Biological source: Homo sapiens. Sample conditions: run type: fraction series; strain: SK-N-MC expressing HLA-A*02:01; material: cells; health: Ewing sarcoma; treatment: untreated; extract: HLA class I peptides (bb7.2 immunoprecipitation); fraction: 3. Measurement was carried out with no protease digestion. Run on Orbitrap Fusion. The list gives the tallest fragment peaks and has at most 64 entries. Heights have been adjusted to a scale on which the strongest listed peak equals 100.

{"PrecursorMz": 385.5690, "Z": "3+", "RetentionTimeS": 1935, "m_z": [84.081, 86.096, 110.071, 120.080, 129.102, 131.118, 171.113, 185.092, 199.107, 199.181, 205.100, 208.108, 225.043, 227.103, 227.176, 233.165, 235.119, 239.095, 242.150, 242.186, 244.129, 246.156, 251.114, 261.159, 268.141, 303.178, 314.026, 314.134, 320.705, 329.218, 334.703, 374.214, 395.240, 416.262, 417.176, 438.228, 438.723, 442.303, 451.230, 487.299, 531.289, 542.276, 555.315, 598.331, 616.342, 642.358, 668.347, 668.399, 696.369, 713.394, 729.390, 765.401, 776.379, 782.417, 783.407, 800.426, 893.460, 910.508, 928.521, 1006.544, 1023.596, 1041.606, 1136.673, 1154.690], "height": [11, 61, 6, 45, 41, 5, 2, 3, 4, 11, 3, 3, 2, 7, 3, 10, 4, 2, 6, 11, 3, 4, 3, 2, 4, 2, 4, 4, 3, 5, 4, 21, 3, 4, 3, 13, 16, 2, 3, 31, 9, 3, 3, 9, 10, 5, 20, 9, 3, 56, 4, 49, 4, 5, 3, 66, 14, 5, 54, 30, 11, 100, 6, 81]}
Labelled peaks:
y2: 246.156
y3: 374.214
y4: 487.299
y5: 616.342
y6: 713.394
y7: 800.426
y8: 928.521
y9: 1041.606
b2: 227.176
b4: 442.303
b6: 668.399
b6 2+: 334.703
y5-H2O: 598.331
y6-NH3: 696.369
y7-H2O: 782.417
y7-NH3: 783.407
y8-H2O: 910.508
y9-H2O: 1023.596
a2: 199.181
p: 1154.690
internal-SP: 185.092
internal-PE-CO: 199.107
internal-PE: 227.103
internal-IQ: 242.150
internal-LK: 242.186
internal-SPE: 314.134
internal-LKS: 329.218
imm. K-NH3: 84.081
imm. L/I: 86.096
Possible identities:
- ILKSPEIQRA: very high, 99%
Modifications: none | Chemical formula: C51H91N15O15 | Calculated monoisotopic mass: 1153.6819 Da | Precursor mass error: +2.8 ppm | Bonds covered: 8 of 9 | Protein: Large ribosomal subunit protein uL4 (RPL4, P36578) | Location: 292-301 | Protein's organism: Homo sapiens